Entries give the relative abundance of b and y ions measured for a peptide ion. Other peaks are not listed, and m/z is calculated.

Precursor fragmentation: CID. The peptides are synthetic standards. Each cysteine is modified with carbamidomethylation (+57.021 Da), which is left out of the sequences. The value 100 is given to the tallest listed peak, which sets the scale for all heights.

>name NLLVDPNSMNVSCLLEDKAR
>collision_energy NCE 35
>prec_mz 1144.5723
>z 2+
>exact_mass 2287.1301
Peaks
341.218 Th, 4 = b3
374.251 Th, 7 = y3
440.287 Th, 2 = b4
489.278 Th, 4 = y4
555.314 Th, 3 = b5
618.321 Th, 8 = y5
652.366 Th, 2 = b6
652.835 Th, 2 = y11++
718.355 Th, 2 = y12++
731.405 Th, 7 = y6
761.871 Th, 3 = y13++
766.409 Th, 1 = b7
818.893 Th, 4 = y14++
844.489 Th, 6 = y7
853.441 Th, 3 = b8
867.419 Th, 100 = y15++
924.933 Th, 14 = y16++
974.467 Th, 12 = y17++
984.482 Th, 6 = b9
1004.519 Th, 9 = y8
1021.998 Th, 1 = b18++
1031.009 Th, 13 = y18++
1057.516 Th, 8 = b19++
1087.551 Th, 6 = y19++
1091.551 Th, 45 = y9
1098.525 Th, 5 = b10
1190.620 Th, 7 = y10
1197.593 Th, 4 = b11
1284.625 Th, 2 = b12
1304.663 Th, 10 = y11
1435.703 Th, 7 = y12
1444.656 Th, 2 = b13
1522.735 Th, 7 = y13
1557.740 Th, 2 = b14
1636.778 Th, 2 = y14
1670.824 Th, 2 = b15
1733.831 Th, 45 = y15
1799.867 Th, 3 = b16
1848.858 Th, 15 = y16
1914.894 Th, 2 = b17
1947.926 Th, 7 = y17
END

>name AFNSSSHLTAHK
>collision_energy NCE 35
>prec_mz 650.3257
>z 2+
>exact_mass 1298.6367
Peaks
219.113 Th, 10 = b2
284.172 Th, 19 = y2
333.156 Th, 6 = b3
355.209 Th, 19 = y3
366.159 Th, 1 = b7++
420.188 Th, 8 = b4
440.735 Th, 4 = y8++
456.257 Th, 53 = y4
473.225 Th, 1 = b9++
484.251 Th, 12 = y9++
507.220 Th, 4 = b5
508.743 Th, 1 = b10++
541.273 Th, 100 = y10++
569.341 Th, 37 = y5
577.273 Th, 83 = b11++
594.252 Th, 3 = b6
614.807 Th, 39 = y11++
706.399 Th, 39 = y6
731.311 Th, 21 = b7
793.432 Th, 53 = y7
844.395 Th, 56 = b8
880.464 Th, 57 = y8
945.442 Th, 42 = b9
967.496 Th, 51 = y9
1016.480 Th, 47 = b10
1081.538 Th, 37 = y10
1153.538 Th, 46 = b11
1228.607 Th, 1 = y11
END

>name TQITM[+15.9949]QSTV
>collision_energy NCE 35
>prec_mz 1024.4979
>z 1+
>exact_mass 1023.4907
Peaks
306.166 Th, 1 = y3
343.198 Th, 2 = b3
434.225 Th, 7 = y4
444.245 Th, 3 = b4
581.260 Th, 26 = y5
591.281 Th, 26 = b5
682.308 Th, 45 = y6
719.339 Th, 78 = b6
795.392 Th, 44 = y7
806.371 Th, 67 = b7
907.419 Th, 100 = b8
923.450 Th, 2 = y8
END

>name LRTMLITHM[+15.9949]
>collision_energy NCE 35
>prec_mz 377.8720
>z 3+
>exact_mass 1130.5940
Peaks
166.053 Th, 3 = y1
186.124 Th, 1 = b3++
202.584 Th, 4 = y3++
251.644 Th, 6 = b4++
259.126 Th, 42 = y4++
270.192 Th, 8 = b2
303.112 Th, 5 = y2
308.186 Th, 64 = b5++
315.668 Th, 72 = y5++
364.728 Th, 80 = b6++
404.160 Th, 100 = y3
415.252 Th, 4 = b7++
431.712 Th, 1 = y7++
483.781 Th, 5 = b8++
502.281 Th, 38 = b4
509.762 Th, 1 = y8++
517.244 Th, 84 = y4
615.365 Th, 54 = b5
630.328 Th, 10 = y5
728.449 Th, 1 = b6
761.368 Th, 1 = y6
829.496 Th, 1 = b7
END

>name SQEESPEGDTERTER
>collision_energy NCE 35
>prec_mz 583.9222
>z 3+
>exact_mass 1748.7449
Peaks
175.119 Th, 1 = y1
203.108 Th, 1 = y3++
216.098 Th, 13 = b2
281.159 Th, 1 = y4++
304.162 Th, 1 = y2
345.140 Th, 5 = b3
396.204 Th, 2 = y6++
405.209 Th, 1 = y3
453.717 Th, 1 = y7++
474.183 Th, 4 = b4
482.228 Th, 3 = y8++
546.749 Th, 3 = y9++
561.215 Th, 4 = b5
561.310 Th, 4 = y4
595.276 Th, 20 = y10++
638.792 Th, 24 = y11++
658.268 Th, 1 = b6
673.279 Th, 1 = b12++
690.353 Th, 1 = y5
703.313 Th, 46 = y12++
723.803 Th, 1 = b13++
767.834 Th, 100 = y13++
787.310 Th, 1 = b7
788.324 Th, 1 = b14++
791.401 Th, 1 = y6
831.864 Th, 1 = y14++
844.332 Th, 1 = b8
906.428 Th, 1 = y7
959.359 Th, 1 = b9
963.449 Th, 1 = y8
1060.406 Th, 1 = b10
1092.492 Th, 1 = y9
1189.449 Th, 1 = b11
1189.544 Th, 1 = y10
1276.576 Th, 1 = y11
1345.550 Th, 1 = b12
END

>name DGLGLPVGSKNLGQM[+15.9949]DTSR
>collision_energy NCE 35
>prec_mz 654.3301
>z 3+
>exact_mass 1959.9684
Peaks
262.151 Th, 1 = y2
286.140 Th, 3 = b3
313.134 Th, 1 = y5++
343.161 Th, 4 = b4
363.199 Th, 1 = y3
377.163 Th, 1 = y6++
405.674 Th, 1 = y7++
456.245 Th, 20 = b5
462.216 Th, 1 = y8++
478.226 Th, 1 = y4
519.238 Th, 1 = y9++
553.298 Th, 1 = b6
576.325 Th, 1 = b12++
583.285 Th, 1 = y10++
604.835 Th, 1 = b13++
625.261 Th, 1 = y5
626.801 Th, 2 = y11++
668.865 Th, 1 = b14++
704.846 Th, 1 = y13++
709.388 Th, 1 = b8
742.382 Th, 1 = b15++
753.320 Th, 100 = y6
753.372 Th, 100 = y14++
796.420 Th, 1 = b9
799.896 Th, 1 = b16++
809.914 Th, 8 = y15++
810.341 Th, 8 = y7
838.425 Th, 35 = y16++
850.420 Th, 1 = b17++
893.936 Th, 1 = b18++
894.967 Th, 1 = y17++
923.425 Th, 1 = y8
923.478 Th, 1 = y18++
924.515 Th, 1 = b10
1037.468 Th, 1 = y9
1038.558 Th, 1 = b11
1151.642 Th, 1 = b12
1208.663 Th, 1 = b13
1309.616 Th, 1 = y12
1336.722 Th, 1 = b14
END

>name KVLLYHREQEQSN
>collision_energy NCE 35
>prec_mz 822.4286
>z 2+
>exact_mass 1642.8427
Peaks
341.255 Th, 6 = b3
348.151 Th, 3 = y3
445.702 Th, 1 = y7++
454.339 Th, 11 = b4
477.194 Th, 2 = y4
514.231 Th, 1 = y8++
520.306 Th, 2 = b8++
584.335 Th, 13 = b9++
595.763 Th, 6 = y9++
605.253 Th, 3 = y5
617.402 Th, 23 = b5
648.857 Th, 31 = b10++
652.305 Th, 6 = y10++
708.847 Th, 44 = y11++
712.886 Th, 100 = b11++
734.295 Th, 5 = y6
754.461 Th, 33 = b6
756.402 Th, 89 = b12++
758.381 Th, 37 = y12++
890.396 Th, 37 = y7
910.562 Th, 15 = b7
1027.455 Th, 67 = y8
1039.605 Th, 23 = b8
1167.663 Th, 22 = b9
1190.518 Th, 54 = y9
1296.706 Th, 23 = b10
1303.603 Th, 21 = y10
1416.687 Th, 8 = y11
1424.765 Th, 1 = b11
1511.797 Th, 1 = b12
1515.755 Th, 2 = y12
END

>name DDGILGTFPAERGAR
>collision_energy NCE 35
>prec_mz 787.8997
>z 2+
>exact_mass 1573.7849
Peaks
231.061 Th, 1 = b2
246.156 Th, 1 = y2
288.083 Th, 4 = b3
303.178 Th, 4 = y3
378.709 Th, 1 = y7++
401.167 Th, 3 = b4
452.243 Th, 2 = y8++
459.279 Th, 8 = y4
514.251 Th, 1 = b5
531.278 Th, 5 = y10++
571.272 Th, 2 = b6
587.820 Th, 7 = y11++
588.321 Th, 7 = y5
644.362 Th, 2 = y12++
659.358 Th, 1 = y6
665.325 Th, 1 = b13++
730.386 Th, 100 = y14++
756.411 Th, 9 = y7
819.388 Th, 1 = b8
903.480 Th, 3 = y8
916.441 Th, 1 = b9
987.478 Th, 3 = b10
1004.527 Th, 1 = y9
1061.549 Th, 3 = y10
1116.521 Th, 1 = b11
1174.633 Th, 2 = y11
1272.622 Th, 1 = b12
1287.717 Th, 1 = y12
1329.643 Th, 1 = b13
1344.738 Th, 1 = y13
1400.680 Th, 4 = b14
1459.765 Th, 1 = y14
END

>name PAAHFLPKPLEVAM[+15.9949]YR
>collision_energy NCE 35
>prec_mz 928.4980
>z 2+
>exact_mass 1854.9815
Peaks
338.182 Th, 1 = y2
377.193 Th, 6 = b4
480.277 Th, 1 = b9++
485.218 Th, 2 = y3
524.262 Th, 25 = b5
556.255 Th, 2 = y4
561.802 Th, 1 = y9++
601.340 Th, 1 = b11++
610.329 Th, 4 = y10++
637.346 Th, 62 = b6
650.874 Th, 1 = b12++
655.323 Th, 18 = y5
686.393 Th, 1 = b13++
734.398 Th, 2 = b7
740.405 Th, 4 = y12++
759.911 Th, 1 = b14++
784.366 Th, 2 = y6
808.935 Th, 12 = y13++
841.442 Th, 2 = b15++
844.453 Th, 10 = y14++
862.493 Th, 8 = b8
879.972 Th, 6 = y15++
959.546 Th, 1 = b9
994.503 Th, 18 = y8
1072.630 Th, 2 = b10
1122.598 Th, 3 = y9
1201.673 Th, 8 = b11
1219.650 Th, 100 = y10
1300.741 Th, 2 = b12
1332.734 Th, 27 = y11
1371.778 Th, 1 = b13
1479.803 Th, 12 = y12
1518.814 Th, 1 = b14
1616.862 Th, 1 = y13
1681.877 Th, 1 = b15
END

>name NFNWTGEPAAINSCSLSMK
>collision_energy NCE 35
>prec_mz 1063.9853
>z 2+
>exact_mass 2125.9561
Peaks
365.185 Th, 3 = y3
376.162 Th, 1 = b3
478.269 Th, 2 = y4
520.249 Th, 1 = y9++
562.241 Th, 5 = b4
565.301 Th, 2 = y5
591.286 Th, 1 = y11++
639.813 Th, 1 = y12++
663.289 Th, 4 = b5
704.334 Th, 1 = y13++
720.310 Th, 2 = b6
725.332 Th, 3 = y6
783.369 Th, 1 = y15++
812.364 Th, 6 = y7
849.353 Th, 18 = b7
876.408 Th, 7 = y16++
926.407 Th, 25 = y8
933.430 Th, 9 = y17++
946.405 Th, 1 = b8
1006.964 Th, 4 = y18++
1017.442 Th, 5 = b9
1039.491 Th, 15 = y9
1088.480 Th, 4 = b10
1110.528 Th, 14 = y10
1181.565 Th, 2 = y11
1201.564 Th, 11 = b11
1278.618 Th, 100 = y12
1315.607 Th, 3 = b12
1402.639 Th, 2 = b13
1407.661 Th, 7 = y13
1464.682 Th, 20 = y14
1562.669 Th, 1 = b14
1565.730 Th, 13 = y15
1649.701 Th, 1 = b15
1751.809 Th, 3 = y16
1762.785 Th, 2 = b16
1849.817 Th, 1 = b17
1865.852 Th, 1 = y17
1980.858 Th, 1 = b18
END

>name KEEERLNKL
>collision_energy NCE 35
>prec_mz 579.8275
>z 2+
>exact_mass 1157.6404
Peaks
244.166 Th, 1 = y4++
258.145 Th, 2 = b2
260.197 Th, 3 = y2
322.216 Th, 1 = y5++
374.240 Th, 2 = y3
387.187 Th, 3 = b3
393.211 Th, 1 = b6++
450.233 Th, 3 = b7++
451.259 Th, 2 = y7++
487.324 Th, 3 = y4
514.280 Th, 100 = b8++
515.780 Th, 22 = y8++
516.230 Th, 22 = b4
643.425 Th, 8 = y5
672.331 Th, 3 = b5
772.468 Th, 10 = y6
785.415 Th, 5 = b6
899.458 Th, 19 = b7
901.510 Th, 18 = y7
1027.553 Th, 1 = b8
1030.553 Th, 17 = y8
END

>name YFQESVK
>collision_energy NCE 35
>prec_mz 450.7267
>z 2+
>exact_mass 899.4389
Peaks
147.113 Th, 3 = y1
231.632 Th, 1 = y4++
246.181 Th, 1 = y2
295.661 Th, 1 = y5++
311.139 Th, 30 = b2
333.213 Th, 5 = y3
369.195 Th, 2 = y6++
439.198 Th, 4 = b3
462.256 Th, 13 = y4
568.240 Th, 2 = b4
590.314 Th, 100 = y5
655.272 Th, 1 = b5
737.383 Th, 18 = y6
754.341 Th, 2 = b6
END